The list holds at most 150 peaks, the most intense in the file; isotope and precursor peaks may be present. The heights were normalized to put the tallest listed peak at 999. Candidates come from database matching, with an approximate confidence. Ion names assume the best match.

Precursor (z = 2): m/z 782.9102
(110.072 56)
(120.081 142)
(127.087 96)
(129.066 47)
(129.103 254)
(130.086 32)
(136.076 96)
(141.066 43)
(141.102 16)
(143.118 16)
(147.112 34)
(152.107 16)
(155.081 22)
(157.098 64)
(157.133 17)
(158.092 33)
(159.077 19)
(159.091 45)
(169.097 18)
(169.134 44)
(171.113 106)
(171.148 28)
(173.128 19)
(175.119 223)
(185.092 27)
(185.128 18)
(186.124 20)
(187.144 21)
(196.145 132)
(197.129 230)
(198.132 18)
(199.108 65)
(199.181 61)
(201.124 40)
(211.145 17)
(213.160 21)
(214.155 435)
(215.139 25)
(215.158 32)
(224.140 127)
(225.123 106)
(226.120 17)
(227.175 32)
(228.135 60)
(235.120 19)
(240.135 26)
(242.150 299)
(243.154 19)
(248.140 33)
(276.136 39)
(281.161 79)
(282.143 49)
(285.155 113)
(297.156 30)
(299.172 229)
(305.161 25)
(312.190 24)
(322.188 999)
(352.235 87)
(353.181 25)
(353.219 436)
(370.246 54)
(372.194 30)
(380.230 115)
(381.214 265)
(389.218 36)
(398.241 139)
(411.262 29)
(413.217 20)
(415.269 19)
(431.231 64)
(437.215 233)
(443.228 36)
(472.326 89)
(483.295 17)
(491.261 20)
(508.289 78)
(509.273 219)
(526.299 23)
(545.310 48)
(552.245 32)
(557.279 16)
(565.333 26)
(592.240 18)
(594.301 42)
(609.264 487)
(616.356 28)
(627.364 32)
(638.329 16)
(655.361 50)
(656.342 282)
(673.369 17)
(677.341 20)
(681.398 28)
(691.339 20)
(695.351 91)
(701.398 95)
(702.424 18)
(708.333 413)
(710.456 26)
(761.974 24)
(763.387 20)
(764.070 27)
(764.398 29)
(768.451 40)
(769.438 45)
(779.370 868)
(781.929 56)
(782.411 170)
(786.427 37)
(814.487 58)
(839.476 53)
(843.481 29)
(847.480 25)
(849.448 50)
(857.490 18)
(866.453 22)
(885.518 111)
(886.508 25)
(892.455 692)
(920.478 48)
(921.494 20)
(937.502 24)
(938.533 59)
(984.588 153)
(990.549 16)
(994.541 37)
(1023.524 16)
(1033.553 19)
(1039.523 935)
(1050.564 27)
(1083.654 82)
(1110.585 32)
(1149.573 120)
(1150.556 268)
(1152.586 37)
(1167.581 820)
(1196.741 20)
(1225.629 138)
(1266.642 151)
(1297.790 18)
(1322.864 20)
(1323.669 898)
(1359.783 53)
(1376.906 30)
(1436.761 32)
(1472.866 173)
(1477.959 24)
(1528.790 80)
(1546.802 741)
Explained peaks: 175.119 -> y1 +R, 322.188 -> y2 +F, 437.215 -> y3 +D, 552.245 -> y4 +D, 609.264 -> y5 +G, 708.333 -> y6 +V, 779.370 -> y7 +A, 892.455 -> y8 +L, 1039.523 -> y9 +F, 1167.581 -> y10 +Q, 1266.642 -> y11 +V, 1323.669 -> y12 +G, 1436.761 -> y13 +L, 242.150 -> b2 +QL, 299.172 -> b3 +G, 398.241 -> b4 +V, 526.299 -> b5 +Q, 673.369 -> b6 +F, 857.490 -> b8 +LA, 158.092 -> y1-NH3, 305.161 -> y2-NH3, 592.240 -> y5-NH3, 1149.573 -> y10-H2O, 1150.556 -> y10-NH3, 224.140 -> b2-H2O, 225.123 -> b2-NH3, 281.161 -> b3-H2O, 282.143 -> b3-NH3, 380.230 -> b4-H2O, 381.214 -> b4-NH3, 508.289 -> b5-H2O, 509.273 -> b5-NH3, 655.361 -> b6-H2O, 656.342 -> b6-NH3, 839.476 -> b8-H2O, 1225.629 -> b12-H2O, 214.155 -> a2, 370.246 -> a4, 129.103 -> int(GV-CO), 143.118 -> int(LG-CO), 157.098 -> int(GV), 157.133 -> int(LA-CO), 171.113 -> int(LG), 185.128 -> int(LA), 228.135 -> int(VQ), 248.140 -> int(QF-CO), 276.136 -> int(QF), 285.155 -> int(GVQ), 389.218 -> int(QFL), 120.081 -> imm. F, 215.158 -> a2+i, 243.154 -> b2+i
ID: QLGVQFLAVGDDFR
Confidence in the match: 0.99
Mods: none; Formula: C71H109N19O21; Calculated mass: 1563.8045 Da; Explained intensity: 67%; Protein match: Riboflavin biosynthesis protein (TUM16652_21940, A0ABD0BQ20); Organism: Enterobacter cloacae; Observed mass: 1563.806 Da; Residues the ladder does not order: none

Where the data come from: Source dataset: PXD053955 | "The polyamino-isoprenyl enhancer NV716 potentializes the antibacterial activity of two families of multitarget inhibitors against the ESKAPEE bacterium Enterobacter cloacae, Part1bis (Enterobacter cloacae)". Sample organism: Enterobacter cloacae. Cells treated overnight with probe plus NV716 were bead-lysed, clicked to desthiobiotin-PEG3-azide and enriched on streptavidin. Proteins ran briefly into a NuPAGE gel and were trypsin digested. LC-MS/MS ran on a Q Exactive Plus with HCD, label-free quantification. Experimental condition: strain: ATCC 23355; material: cell lysate; extract: streptavidin enrichment of click-labelled proteins. Proteolysis was carried out with trypsin. The instrument in this experiment was Q Exactive Plus. These are deconvoluted peaks, so an ion of higher charge, the precursor included, can appear at its 1+ m/z.